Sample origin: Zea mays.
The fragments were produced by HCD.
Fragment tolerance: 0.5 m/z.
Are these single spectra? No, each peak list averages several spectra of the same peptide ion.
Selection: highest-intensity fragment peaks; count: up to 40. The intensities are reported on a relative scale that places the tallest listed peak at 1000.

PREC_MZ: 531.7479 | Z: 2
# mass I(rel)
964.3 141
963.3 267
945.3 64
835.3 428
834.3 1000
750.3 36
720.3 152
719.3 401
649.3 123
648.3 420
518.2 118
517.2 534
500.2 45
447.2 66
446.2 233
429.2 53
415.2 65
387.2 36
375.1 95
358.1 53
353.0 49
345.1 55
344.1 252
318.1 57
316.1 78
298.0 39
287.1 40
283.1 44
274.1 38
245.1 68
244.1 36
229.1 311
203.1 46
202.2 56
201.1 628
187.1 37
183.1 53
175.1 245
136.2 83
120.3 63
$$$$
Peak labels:
- 175.1: y1 +R
- 375.1: y3 +AE
- 446.2: y4 +A
- 517.2: y5 +A
- 648.3: y6 +M
- 719.3: y7 +A
- 834.3: y8 +D
- 963.3: y9 +E
- 229.1: b2 +VE
- 344.1: b3 +D
- 415.2: b4 +A
- 287.1: y2-NH3
- 358.1: y3-NH3
- 429.2: y4-NH3
- 500.2: y5-NH3
- 945.3: y9-H2O
- 201.1: a2
- 316.1: a3
- 387.2: a4
- 447.2: y4 M+1
- 518.2: y5 M+1
- 649.3: y6 M+1
- 720.3: y7 M+1
- 835.3: y8 M+1
- 964.3: y9 M+1
Candidate peptides: {"VEDAMAAAER": 0.99}
PTMs: none; Chemical formula: C42H71N13O17S; Share of listed intensity explained: 89%; Residues whose order the peaks leave open: A8-E9